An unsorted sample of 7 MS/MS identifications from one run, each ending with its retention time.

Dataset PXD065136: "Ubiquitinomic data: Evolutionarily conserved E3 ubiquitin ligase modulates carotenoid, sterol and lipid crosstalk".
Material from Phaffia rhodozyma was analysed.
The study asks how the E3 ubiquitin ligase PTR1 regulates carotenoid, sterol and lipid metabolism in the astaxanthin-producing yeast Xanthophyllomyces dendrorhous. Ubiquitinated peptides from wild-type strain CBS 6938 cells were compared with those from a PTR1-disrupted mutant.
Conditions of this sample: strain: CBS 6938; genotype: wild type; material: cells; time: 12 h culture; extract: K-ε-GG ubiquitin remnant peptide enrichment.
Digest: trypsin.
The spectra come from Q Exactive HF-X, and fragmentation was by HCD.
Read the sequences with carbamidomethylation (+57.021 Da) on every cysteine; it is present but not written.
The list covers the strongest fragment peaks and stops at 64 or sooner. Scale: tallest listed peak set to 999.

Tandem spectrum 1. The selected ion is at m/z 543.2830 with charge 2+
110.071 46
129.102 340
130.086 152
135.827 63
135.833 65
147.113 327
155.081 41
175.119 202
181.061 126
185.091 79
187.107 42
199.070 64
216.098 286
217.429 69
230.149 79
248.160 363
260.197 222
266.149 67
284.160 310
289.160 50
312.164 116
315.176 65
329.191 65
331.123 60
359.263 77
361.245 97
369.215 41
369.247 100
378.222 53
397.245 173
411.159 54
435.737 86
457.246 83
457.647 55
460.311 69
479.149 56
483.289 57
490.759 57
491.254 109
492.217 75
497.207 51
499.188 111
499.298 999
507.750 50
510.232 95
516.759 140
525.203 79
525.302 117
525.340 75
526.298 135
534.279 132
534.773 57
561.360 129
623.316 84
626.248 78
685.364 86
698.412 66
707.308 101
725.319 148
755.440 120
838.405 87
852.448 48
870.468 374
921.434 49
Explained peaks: 147.113: y1 +K, 248.160: y2 +T, 361.245: y3 +I, 460.311: y4 +V, 561.360: y5 +T, 698.412: y6 +H, 755.440: y7 +G, 378.222: y7^2, 870.468: y8 +D, 435.737: y8^2, 216.098: b2 +SQ, 331.123: b3 +D, 525.203: b5 +GH, 626.248: b6 +T, 725.319: b7 +V, 838.405: b8 +I, 129.102: y1-H2O, 130.086: y1-NH3, 230.149: y2-H2O, 369.215: y7-H2O^2, 852.448: y8-H2O, 490.759: y9-H2O^2, 491.254: y9-NH3^2, 199.070: b2-NH3, 707.308: b7-H2O, 921.434: b9-H2O, 497.207: a5, 534.279: parent-H2O^2, 534.773: parent-NH3^2, 411.159: int. DGHT, 110.071: imm. H
Top hit: SQDGHTVITK
Confidence: near certain
RT (min): 9.9

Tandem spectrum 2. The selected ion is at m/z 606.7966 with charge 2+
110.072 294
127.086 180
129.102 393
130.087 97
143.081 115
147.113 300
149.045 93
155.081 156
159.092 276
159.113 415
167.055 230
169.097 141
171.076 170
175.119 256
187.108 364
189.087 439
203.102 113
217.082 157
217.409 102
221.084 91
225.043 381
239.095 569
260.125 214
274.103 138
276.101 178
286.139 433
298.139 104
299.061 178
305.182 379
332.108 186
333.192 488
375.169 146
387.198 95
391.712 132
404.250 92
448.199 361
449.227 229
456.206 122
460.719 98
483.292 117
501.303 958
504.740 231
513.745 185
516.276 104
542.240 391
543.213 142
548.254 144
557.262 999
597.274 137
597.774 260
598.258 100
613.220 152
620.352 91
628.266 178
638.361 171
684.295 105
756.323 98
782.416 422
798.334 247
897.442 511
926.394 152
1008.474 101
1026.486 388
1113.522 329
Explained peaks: 147.113: y1 +K, 305.182: y3 +GT, 404.250: y4 +V, 501.303: y5 +P, 638.361: y6 +H, 782.416: y8 +GS, 391.712: y8^2, 897.442: y9 +D, 449.227: y9^2, 1026.486: y10 +E, 513.745: y10^2, 1113.522: y11 +S, 557.262: y11^2, 187.108: b2 +VS, 129.102: y1-H2O, 130.087: y1-NH3, 483.292: y5-H2O, 620.352: y6-H2O, 1008.474: y10-H2O, 504.740: y10-H2O^2, 548.254: y11-H2O^2, 169.097: b2-H2O, 298.139: b3-H2O, 159.113: a2, 189.087: int. SE-CO, 217.082: int. SE, 332.108: int. SED, 110.072: imm. H
Top hit: VSEDGSHPVGTK
Confidence: near certain
RT (min): 8.8

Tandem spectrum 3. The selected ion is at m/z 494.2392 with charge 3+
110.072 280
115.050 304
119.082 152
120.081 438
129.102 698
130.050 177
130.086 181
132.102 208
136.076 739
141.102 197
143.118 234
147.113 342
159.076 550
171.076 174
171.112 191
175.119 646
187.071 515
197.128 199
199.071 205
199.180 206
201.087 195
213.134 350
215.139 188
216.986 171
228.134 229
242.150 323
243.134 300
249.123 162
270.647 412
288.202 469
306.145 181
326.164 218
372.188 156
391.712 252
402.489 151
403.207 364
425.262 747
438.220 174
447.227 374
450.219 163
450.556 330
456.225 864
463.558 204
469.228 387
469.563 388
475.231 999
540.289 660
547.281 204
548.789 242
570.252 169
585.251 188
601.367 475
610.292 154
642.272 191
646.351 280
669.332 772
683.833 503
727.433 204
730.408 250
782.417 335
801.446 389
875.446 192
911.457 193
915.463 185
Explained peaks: 175.119: y1 +R, 288.202: y2 +L, 425.262: y3 +H, 213.134: y3^2, 540.289: y4 +D, 270.647: y4^2, 669.332: y5 +E, 782.417: y6 +L, 391.712: y6^2, 911.457: y7 +E, 199.071: b2 +[Gln->pyro-Glu]-QS, 570.252: b4 +EK[GG], 326.164: y5-H2O^2, 447.227: y7-H2O^2, 171.076: a2, 110.072: imm. H
Top hit: [Gln->pyro-Glu]-QSEK[GG]ELEDHLR
Confidence: near certain
RT (min): 50.0

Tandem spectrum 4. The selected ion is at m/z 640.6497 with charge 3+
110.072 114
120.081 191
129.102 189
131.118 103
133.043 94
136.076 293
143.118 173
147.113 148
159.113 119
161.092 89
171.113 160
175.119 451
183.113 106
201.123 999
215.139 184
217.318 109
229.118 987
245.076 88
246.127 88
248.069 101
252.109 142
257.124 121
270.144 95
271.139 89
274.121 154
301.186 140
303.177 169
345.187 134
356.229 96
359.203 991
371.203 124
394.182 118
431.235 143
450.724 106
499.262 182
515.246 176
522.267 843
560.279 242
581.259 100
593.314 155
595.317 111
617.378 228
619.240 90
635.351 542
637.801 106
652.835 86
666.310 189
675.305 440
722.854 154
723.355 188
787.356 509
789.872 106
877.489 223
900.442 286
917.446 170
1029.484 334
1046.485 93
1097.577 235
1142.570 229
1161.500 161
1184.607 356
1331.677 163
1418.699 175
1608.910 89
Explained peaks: 175.119: y1 +R, 359.203: y3 +PS, 522.267: y4 +Y, 635.351: y5 +I, 877.489: y6 +K[GG], 1097.577: y8 +GY, 1184.607: y9 +S, 1331.677: y10 +F, 1418.699: y11 +S, 789.872: y12^2 +C, 229.118: b2 +VE, 201.123: a2, 246.127: int. IC-CO, 248.069: int. CS, 274.121: int. IC, 356.229: int. K[GG]I, 120.081: imm. F, 133.043: imm. C(cam), 136.076: imm. Y
Top hit: VEICSFSGYK[GG]IYPSR
Confidence: near certain
RT (min): 77.2

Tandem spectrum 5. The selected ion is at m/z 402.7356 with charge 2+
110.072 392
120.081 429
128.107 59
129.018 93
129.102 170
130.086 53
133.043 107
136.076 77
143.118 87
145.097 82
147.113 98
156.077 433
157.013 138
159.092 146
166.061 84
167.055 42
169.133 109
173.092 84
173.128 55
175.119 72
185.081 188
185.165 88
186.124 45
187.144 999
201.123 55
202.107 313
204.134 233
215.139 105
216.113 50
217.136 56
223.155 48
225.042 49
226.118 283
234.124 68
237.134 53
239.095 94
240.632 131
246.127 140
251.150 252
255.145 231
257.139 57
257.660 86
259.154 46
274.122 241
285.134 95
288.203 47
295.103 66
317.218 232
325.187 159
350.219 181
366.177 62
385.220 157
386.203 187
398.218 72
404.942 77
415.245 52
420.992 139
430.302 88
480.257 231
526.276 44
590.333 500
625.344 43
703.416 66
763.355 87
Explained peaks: 147.113: y1 +K, 204.134: y2 +G, 317.218: y3 +L, 430.302: y4 +L, 590.333: y5 +C, 703.416: y6 +L, 215.139: b2 +TL, 129.102: y1-H2O, 130.086: y1-NH3, 186.124: y2-H2O, 187.144: a2, 133.043: imm. C(cam)
Top hit: TLCLLGK
Confidence: near certain
RT (min): 53.9

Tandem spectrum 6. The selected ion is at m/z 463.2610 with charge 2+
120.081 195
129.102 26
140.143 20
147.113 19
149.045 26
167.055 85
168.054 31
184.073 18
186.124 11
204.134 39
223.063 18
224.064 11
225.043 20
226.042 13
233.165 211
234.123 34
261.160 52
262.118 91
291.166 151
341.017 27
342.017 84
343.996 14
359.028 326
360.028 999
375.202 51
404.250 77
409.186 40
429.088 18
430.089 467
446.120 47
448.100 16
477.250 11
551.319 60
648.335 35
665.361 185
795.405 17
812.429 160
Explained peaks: 147.113: y1 +K, 204.134: y2 +G, 291.166: y3 +S, 404.250: y4 +L, 551.319: y5 +F, 665.361: y6 +N, 812.429: y7 +F, 261.160: b2 +IF, 375.202: b3 +N, 129.102: y1-H2O, 186.124: y2-H2O, 648.335: y6-NH3, 795.405: y7-NH3, 233.165: a2, 409.186: int. FNF, 120.081: imm. F
Top hit: IFNFLSGK
Confidence: near certain
RT (min): 83.2

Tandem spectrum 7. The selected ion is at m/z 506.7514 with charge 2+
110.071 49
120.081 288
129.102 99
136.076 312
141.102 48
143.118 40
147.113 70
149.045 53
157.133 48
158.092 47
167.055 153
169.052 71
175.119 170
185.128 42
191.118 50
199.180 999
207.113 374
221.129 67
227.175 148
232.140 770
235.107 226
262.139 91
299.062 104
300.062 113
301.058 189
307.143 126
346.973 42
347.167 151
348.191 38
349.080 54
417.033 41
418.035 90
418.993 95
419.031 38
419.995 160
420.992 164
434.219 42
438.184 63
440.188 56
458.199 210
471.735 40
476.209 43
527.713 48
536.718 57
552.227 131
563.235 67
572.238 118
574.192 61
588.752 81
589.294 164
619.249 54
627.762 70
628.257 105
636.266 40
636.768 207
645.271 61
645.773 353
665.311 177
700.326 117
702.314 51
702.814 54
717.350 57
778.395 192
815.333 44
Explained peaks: 147.113: y1 +K, 307.143: y2 +C, 438.184: y3 +M, 552.227: y4 +N, 665.311: y5 +L, 778.395: y6 +L, 235.107: b2 +AY, 348.191: b3 +L, 129.102: y1-H2O, 207.113: a2, 136.076: imm. Y
Top hit: AYLLNMCK
Confidence: near certain
RT (min): 59.7